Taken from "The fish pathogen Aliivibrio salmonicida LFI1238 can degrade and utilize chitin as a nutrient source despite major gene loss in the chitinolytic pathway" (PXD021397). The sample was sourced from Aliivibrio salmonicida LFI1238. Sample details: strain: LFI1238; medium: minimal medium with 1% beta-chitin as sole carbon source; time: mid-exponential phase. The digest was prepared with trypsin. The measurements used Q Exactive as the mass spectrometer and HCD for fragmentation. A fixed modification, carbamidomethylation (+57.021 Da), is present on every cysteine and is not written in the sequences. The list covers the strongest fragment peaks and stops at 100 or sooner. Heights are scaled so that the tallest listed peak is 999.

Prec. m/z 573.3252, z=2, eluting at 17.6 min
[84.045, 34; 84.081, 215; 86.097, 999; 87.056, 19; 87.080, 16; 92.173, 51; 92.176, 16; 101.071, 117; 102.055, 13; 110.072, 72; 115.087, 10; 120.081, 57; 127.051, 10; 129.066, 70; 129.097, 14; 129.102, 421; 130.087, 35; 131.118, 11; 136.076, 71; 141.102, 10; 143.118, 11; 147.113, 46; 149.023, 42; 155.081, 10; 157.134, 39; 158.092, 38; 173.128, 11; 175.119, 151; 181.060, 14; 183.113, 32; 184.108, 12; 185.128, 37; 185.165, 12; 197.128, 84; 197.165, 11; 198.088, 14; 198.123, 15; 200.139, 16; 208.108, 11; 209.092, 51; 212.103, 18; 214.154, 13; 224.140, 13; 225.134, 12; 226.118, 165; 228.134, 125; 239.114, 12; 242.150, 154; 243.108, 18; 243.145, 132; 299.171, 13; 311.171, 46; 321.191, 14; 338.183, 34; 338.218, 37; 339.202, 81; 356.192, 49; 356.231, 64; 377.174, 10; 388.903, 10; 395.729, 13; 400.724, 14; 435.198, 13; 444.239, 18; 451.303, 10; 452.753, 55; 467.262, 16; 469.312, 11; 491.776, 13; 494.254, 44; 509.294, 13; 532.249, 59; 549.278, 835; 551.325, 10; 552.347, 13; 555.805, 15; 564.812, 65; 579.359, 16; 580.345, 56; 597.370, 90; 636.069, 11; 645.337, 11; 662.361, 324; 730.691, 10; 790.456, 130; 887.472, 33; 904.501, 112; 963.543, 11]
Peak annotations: 84.081: immonium K-NH3 | 86.097: immonium L/I | 87.056: immonium N | 101.071: a2+ | 129.066: b2+ | 136.076: immonium Y | 157.134: internal AL-CO | 158.092: y1-NH3+ | 175.119: y1+ | 184.108: internal PN-CO | 185.128: internal AL | 200.139: internal LN-CO | 212.103: internal PN | 214.154: a3+ | 224.140: b3-H2O+ | 228.134: internal LN | 242.150: b3+ | 243.145: internal NK | 299.171: internal ALN | 338.183: y2+ | 339.202: b7-NH3++ | 356.192: b4+ | 356.231: internal LNK | 395.729: y6++ | 435.198: y3-NH3+ | 444.239: y7-NH3++ | 452.753: y7++ | 467.262: b5-NH3+ | 469.312: internal LNKL | 509.294: y8++ | 532.249: y4-NH3+ | 549.278: y4+ | 564.812: precursor-NH3++ | 579.359: b6-H2O+ | 580.345: b6-NH3+ | 597.370: b6+ | 645.337: y5-NH3+ | 662.361: y5+ | 790.456: y6+ | 887.472: y7-NH3+ | 904.501: y7+
Putative IDs: {"GALNKLPNYR": 0.99}
PTMs: none
Molecular formula: C51H84N16O14
Bond coverage: 7 of 9
Protein match: Exported protein (VSAL_I0881, B6EHY7)
Position in protein: 106-115
Neutral mass: 1144.636 Da
Order taken from the database: G1-A2, P7-N8